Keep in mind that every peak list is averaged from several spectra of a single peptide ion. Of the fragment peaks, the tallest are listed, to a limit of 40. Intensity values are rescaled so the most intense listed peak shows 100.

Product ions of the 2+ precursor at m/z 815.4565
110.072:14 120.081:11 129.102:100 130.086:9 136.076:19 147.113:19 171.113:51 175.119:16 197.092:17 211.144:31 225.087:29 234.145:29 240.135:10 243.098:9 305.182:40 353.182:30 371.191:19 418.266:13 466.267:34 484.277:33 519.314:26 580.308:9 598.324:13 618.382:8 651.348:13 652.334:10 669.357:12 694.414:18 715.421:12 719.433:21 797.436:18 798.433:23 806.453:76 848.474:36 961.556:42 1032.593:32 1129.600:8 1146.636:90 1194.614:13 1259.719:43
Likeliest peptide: [Acetyl]-AEKINALETVTIASK (confidence 98%)
Mods: acetylation on the N-terminus
Formula: C71H124N18O25
Bonds covered: 13 of 14
Protein match: Large ribosomal subunit protein bL9 (rplI, P0A7R1)
Peaks accounted for: 129.102 -> y1-H2O; 130.086 -> y1-NH3; 147.113 -> y1; 225.087 -> b2-H2O; 234.145 -> y2; 243.098 -> b2; 305.182 -> y3; 353.182 -> b3-H2O; 371.191 -> b3; 418.266 -> y4; 466.267 -> b4-H2O; 484.277 -> b4; 519.314 -> y5; 580.308 -> b5-H2O; 598.324 -> b5; 618.382 -> y6; 651.348 -> b6-H2O; 652.334 -> b6-NH3; 669.357 -> b6; 694.414 -> y13^2; 719.433 -> y7; 806.453 -> prec-H2O^2; 848.474 -> y8; 961.556 -> y9; 1032.593 -> y10; 1129.600 -> y11-NH3; 1146.636 -> y11; 1259.719 -> y12

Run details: The material is from Escherichia coli. Precursor fragmentation: HCD.